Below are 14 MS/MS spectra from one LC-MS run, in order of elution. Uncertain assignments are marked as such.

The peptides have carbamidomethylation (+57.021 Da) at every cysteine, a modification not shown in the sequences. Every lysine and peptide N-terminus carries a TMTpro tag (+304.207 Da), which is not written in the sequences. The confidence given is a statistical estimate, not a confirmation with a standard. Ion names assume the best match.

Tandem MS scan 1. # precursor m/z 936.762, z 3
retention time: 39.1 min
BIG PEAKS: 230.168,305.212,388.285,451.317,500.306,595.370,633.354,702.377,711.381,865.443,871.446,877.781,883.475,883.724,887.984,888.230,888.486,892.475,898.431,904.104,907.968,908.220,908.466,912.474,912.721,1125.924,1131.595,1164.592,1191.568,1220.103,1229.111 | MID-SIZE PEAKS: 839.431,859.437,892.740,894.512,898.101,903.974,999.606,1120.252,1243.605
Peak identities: y3 595.370, y5 839.431, b3 999.606, b3++ 500.306, b5++ 633.354, y9-H3PO4 1191.568, b7-H3PO4++ 711.381, precursor-H3PO4+++ 904.104, tag ion 305.212
Sequences that fit:
1. KFDHESS(ph)PGT(ph)DEDKSG (prob. 75%)
2. KFDHES(ph)SPGT(ph)DEDKSG (prob. 15%)

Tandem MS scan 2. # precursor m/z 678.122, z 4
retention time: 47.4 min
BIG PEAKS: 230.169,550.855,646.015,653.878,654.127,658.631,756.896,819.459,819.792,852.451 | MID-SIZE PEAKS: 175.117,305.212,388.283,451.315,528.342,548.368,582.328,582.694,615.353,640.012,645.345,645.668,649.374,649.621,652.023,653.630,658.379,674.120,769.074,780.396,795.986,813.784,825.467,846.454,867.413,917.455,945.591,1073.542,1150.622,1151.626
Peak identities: y1 451.315, y2 548.368, y7++ 550.855, y11+++ 615.353, precursor-H3PO4++++ 653.630, tag ion 305.212
Sequences that fit:
1. TNTMNGSKS(ph)PVISRPK (prob. 55%)
2. T(ph)NTMNGSKSPVISRPK (prob. 10%)
3. TNTMNGS(ph)KSPVISRPK (prob. 10%)
4. TNT(ph)MNGSKSPVISRPK (prob. 10%)

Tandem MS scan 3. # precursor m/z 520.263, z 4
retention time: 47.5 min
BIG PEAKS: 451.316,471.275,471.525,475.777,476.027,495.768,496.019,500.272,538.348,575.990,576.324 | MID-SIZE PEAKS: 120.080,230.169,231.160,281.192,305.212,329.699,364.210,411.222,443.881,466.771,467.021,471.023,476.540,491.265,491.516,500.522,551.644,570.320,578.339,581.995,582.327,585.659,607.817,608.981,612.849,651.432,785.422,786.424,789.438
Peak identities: y1 451.316, y2 538.348, y3 651.432, y7++ 578.339, b1++ 231.160, b8+++ 476.540, y8-H3PO4++ 612.849, b3-H3PO4++ 329.699, precursor-H3PO4++++ 495.768, imm F 120.080, tag ion 305.212, precursor-H3PO4++++ M+1 496.019
Sequences that fit:
1. RQS(ph)S(ph)SRFNLSK (prob. 65%)
2. RQS(ph)SS(ph)RFNLSK (prob. 30%)

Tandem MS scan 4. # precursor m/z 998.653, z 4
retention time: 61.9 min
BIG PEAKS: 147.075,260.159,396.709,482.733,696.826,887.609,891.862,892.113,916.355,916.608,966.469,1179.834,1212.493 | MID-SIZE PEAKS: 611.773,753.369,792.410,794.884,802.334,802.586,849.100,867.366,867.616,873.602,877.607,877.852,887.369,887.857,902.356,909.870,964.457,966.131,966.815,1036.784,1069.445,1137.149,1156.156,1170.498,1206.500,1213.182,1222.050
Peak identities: y1 147.075, y2 260.159, b4 792.410, b4++ 396.709, b6 964.457, b6++ 482.733, b8++ 611.773, b10++ 696.826, b11++ 753.369, y9-H2O 887.369, b12-H3PO4++ 794.884
Sequences that fit:
1. TRDDGDEEGLLT(ph)HSEEELEHS(ph)QDTDADDGALQ (prob. 25%)
2. TRDDGDEEGLLT(ph)HS(ph)EEELEHSQDTDADDGALQ (prob. 20%)
3. TRDDGDEEGLLT(ph)HSEEELEHSQDT(ph)DADDGALQ (prob. 15%)
4. TRDDGDEEGLLTHS(ph)EEELEHS(ph)QDTDADDGALQ (prob. 10%)

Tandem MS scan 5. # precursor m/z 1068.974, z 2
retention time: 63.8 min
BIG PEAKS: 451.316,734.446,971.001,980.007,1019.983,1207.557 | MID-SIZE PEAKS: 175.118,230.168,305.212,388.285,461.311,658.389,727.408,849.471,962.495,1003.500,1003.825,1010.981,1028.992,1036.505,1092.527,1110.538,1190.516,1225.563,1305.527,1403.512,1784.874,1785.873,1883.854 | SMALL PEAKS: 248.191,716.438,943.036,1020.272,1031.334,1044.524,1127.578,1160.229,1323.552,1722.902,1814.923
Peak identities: y1 451.316, y3 734.446, y4 849.471, b1 461.311, b8 1403.512, y3-H2O 716.438, y6-NH3 1110.538, b3-H3PO4 658.389, b7-H3PO4 1190.516, b8-H3PO4 1305.527, precursor-H3PO4++ 1019.983, tag ion 305.212
Sequences that fit:
1. RQS(ph)SS(ph)YDDPWK (prob. 45%)
2. RQS(ph)S(ph)SYDDPWK (prob. 30%)
3. RQSS(ph)S(ph)YDDPWK (prob. 15%)
4. RQS(ph)SSY(ph)DDPWK (prob. 5%)

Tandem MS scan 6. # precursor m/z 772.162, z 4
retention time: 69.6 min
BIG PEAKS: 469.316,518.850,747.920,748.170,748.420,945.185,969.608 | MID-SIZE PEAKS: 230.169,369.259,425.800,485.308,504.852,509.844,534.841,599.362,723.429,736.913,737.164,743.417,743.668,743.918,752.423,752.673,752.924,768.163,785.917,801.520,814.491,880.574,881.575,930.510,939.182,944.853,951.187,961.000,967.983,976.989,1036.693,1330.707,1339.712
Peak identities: b1++ 369.259, b2++ 425.800, b3++ 469.316, b4 1036.693, b4++ 518.850, b4-H2O++ 509.844
Sequences that fit:
1. KLSVSENKESLTEDAS(ph)EAR (prob. 45%)
2. KLSVSENKESLT(ph)EDASEAR (prob. 5%)

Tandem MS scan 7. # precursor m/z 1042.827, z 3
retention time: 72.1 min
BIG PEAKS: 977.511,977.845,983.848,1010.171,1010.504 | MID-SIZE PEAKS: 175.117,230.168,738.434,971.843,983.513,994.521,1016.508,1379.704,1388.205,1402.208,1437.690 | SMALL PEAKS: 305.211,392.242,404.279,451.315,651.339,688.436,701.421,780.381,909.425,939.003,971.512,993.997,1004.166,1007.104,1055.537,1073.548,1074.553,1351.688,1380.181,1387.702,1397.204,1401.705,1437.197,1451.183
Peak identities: y1 175.117, y6 701.421, y9 1073.548, b1 404.279, b3 688.436, b7++ 738.434, y9-H2O 1055.537, precursor-H3PO4+++ 1010.171, tag ion 305.211, precursor-H3PO4+++ M+1 1010.504, y9 M+1 1074.553
Sequences that fit:
1. VQRPKEES(ph)S(ph)EDENEVSNILR (prob. 90%)
Matched intensity: 28% | Residues whose order the peaks leave open: Q2-R3, P4-E7, S8-D11, E12-E14, V15-L19

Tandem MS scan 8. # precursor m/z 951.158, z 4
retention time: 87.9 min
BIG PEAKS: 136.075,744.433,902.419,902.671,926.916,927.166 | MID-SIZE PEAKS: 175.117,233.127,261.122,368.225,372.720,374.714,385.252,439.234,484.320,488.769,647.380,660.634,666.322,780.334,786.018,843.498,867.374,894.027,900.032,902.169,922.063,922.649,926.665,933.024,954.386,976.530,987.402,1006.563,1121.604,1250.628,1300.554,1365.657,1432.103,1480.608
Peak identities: y1 175.117, y3 385.252, y4 484.320, y5 647.380, y6 744.433, y6++ 372.720, y7 843.498, y8 1006.563, y10 1250.628, y11 1365.657, b4++ 374.714, b5++ 439.234, b6 976.530, b6++ 488.769, y3-NH3 368.225, b24-H3PO4++ 1480.608, precursor-H3PO4++++ 926.665, PY-CO internal 233.127, PY internal 261.122, imm Y 136.075, precursor-H3PO4++++ M+1 926.916, precursor-H3PO4++++ M+2 927.166
Sequences that fit:
1. ARTDEVPAGGS(ph)RS(ph)EAEDEDDEDYVPYVPLR (prob. 90%)
Matched intensity: 68% | Residues whose order the peaks leave open: A1-D4, P7-D19, E21-D22, P28-L29

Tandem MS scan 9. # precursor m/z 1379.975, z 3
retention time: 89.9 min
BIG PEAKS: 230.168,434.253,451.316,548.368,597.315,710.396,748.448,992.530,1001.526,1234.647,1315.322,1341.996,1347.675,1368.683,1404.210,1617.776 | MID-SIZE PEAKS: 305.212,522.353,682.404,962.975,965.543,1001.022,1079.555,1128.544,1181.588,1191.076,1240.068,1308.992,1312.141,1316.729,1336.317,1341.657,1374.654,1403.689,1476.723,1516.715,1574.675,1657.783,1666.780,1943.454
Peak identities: y1 451.316, y2 522.353, y4 748.448, y10 1316.729, y16++ 1001.022, b1 434.253, b2 597.315, b3 710.396, b6 992.530, a3 682.404, tag ion 305.212
Sequences that fit:
1. EYIPGQPPLS(ph)QSSDSS(ph)PTRNSEPAGLETPEAK (prob. 15%)
2. EYIPGQPPLSQSSDS(ph)S(ph)PTRNSEPAGLETPEAK (prob. 15%)
3. EYIPGQPPLSQSS(ph)DSS(ph)PTRNSEPAGLETPEAK (prob. 15%)
4. EYIPGQPPLSQS(ph)SDSS(ph)PTRNSEPAGLETPEAK (prob. 10%)

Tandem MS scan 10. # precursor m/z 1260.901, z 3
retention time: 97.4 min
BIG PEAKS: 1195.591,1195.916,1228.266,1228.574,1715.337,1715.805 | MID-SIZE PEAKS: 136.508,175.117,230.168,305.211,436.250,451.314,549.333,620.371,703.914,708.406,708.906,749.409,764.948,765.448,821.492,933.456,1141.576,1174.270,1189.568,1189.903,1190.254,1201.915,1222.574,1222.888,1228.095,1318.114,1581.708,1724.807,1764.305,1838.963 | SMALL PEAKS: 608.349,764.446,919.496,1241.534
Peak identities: y1 175.117, y9++ 703.914, y13++ 919.496, y17++ 1141.576, b1 436.250, b2 549.333, b3 620.371, b4 749.409, b6-H3PO4 933.456, tag ion 305.211
Sequences that fit:
1. MLAES(ph)DES(ph)GDEESVSQTDKTELQNTLR (prob. 70%)
2. MLAES(ph)DESGDEES(ph)VSQTDKTELQNTLR (prob. 10%)

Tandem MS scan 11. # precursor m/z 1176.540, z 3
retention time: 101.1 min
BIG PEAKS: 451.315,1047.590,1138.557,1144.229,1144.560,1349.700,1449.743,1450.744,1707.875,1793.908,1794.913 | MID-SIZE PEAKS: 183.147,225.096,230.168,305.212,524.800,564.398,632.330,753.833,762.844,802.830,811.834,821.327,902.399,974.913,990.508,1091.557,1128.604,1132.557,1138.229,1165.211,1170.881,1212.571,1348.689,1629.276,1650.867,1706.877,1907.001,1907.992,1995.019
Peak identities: y6 632.330, y10 990.508, y11 1091.557, y14 1348.689, y15 1449.743, y18 1706.877, y19 1793.908, y20 1907.001, b4 821.327, b9-H3PO4 1212.571, precursor-NH3+++ 1170.881, tag ion 305.212, y14 M+1 1349.700, y15 M+1 1450.744, y18 M+1 1707.875, y19 M+1 1794.913, y20 M+1 1907.992
Sequences that fit:
1. S(ph)SFDSTTAESHSLSGSLTGSLTGSTLSSVSPR (prob. 70%)
2. SS(ph)FDSTTAESHSLSGSLTGSLTGSTLSSVSPR (prob. 20%)

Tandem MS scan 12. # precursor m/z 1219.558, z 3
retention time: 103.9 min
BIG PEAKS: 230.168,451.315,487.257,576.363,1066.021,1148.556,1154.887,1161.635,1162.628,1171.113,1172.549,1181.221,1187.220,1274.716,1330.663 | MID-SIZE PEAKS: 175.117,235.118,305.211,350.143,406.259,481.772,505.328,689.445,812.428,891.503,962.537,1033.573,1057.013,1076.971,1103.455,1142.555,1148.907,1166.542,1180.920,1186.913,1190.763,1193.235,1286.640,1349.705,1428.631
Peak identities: y1 175.117, y5 487.257, y14 1428.631, b1 406.259, b2 505.328, b3 576.363, b4 689.445, b6 891.503, b7 962.537, b8 1033.573, b9 1161.635, b10 1274.716, b13++ 812.428, y14-H3PO4 1330.663, b17-H3PO4++ 1066.021, PH internal 235.118, PHD internal 350.143, tag ion 305.211, b9 M+1 1162.628
Sequences that fit:
1. TVAISDAAQLPHDYCTT(ph)PGGTLFSTT(ph)PGGTR (prob. 35%)
2. TVAISDAAQLPHDYCTT(ph)PGGTLFS(ph)TTPGGTR (prob. 25%)
3. TVAISDAAQLPHDYCTT(ph)PGGT(ph)LFSTTPGGTR (prob. 10%)
4. TVAISDAAQLPHDYCTT(ph)PGGTLFST(ph)TPGGTR (prob. 5%)

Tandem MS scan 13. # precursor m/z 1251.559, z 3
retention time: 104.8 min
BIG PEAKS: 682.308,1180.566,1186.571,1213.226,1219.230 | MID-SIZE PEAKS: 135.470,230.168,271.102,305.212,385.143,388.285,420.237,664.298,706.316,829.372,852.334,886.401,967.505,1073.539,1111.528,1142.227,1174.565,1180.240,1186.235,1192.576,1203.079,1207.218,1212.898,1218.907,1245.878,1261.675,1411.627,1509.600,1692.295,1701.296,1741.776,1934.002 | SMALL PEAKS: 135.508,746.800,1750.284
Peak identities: y2 271.102, y3 385.143, y6 682.308, y7 829.372, y8 1261.675, y14 1934.002, y14++ 967.505, y16++ 1073.539, b1 420.237, b5 886.401, b25++ 1741.776, y6-H2O 664.298, b7-H3PO4 1111.528, b11-H3PO4 1509.600, precursor-NH3+++ 1245.878, tag ion 305.212
Sequences that fit:
1. DTYSDRS(ph)GSSS(ph)PDSEITELKFPSINHD (prob. 30%)
2. DTYSDRSGSS(ph)S(ph)PDSEITELKFPSINHD (prob. 25%)
3. DTYSDRSGS(ph)SS(ph)PDSEITELKFPSINHD (prob. 20%)
4. DTYSDRS(ph)GS(ph)SSPDSEITELKFPSINHD (prob. 5%)

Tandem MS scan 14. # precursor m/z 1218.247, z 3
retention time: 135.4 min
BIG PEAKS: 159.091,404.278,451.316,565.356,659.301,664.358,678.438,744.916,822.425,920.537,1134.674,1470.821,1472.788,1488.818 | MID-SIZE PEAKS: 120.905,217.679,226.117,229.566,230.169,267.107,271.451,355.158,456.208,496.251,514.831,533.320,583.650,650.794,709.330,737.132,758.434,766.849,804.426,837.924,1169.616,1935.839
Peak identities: y1 451.316, y2 565.356, y3 678.438, y5 920.537, y7 1134.674, y10 1488.818, y10++ 744.916, b1 404.278, b2 533.320, b3 664.358, b5 822.425, PQ internal 226.117, PQE internal 355.158, imm W 159.091
Sequences that fit:
1. VEMGTSS(ph)QNDVDMSWIPQETLNQINK (prob. 35%)
2. VEMGTS(ph)SQNDVDMSWIPQETLNQINK (prob. 35%)
3. VEMGTSSQNDVDMS(ph)WIPQETLNQINK (prob. 20%)

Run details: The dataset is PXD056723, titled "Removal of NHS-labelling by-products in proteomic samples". Species listed for the study: Homo sapiens and Bos taurus. Conditions of this sample: strain: Expi293; material: cell line tryptic peptides; treatment: pooled quench conditions; extract: phosphopeptide enriched (Zr IMAC); pooled channels: Tris, hydroxylamine, methylamine quench. The enzyme used for digestion was trypsin. Instrument: Orbitrap Ascend; fragmentation: HCD.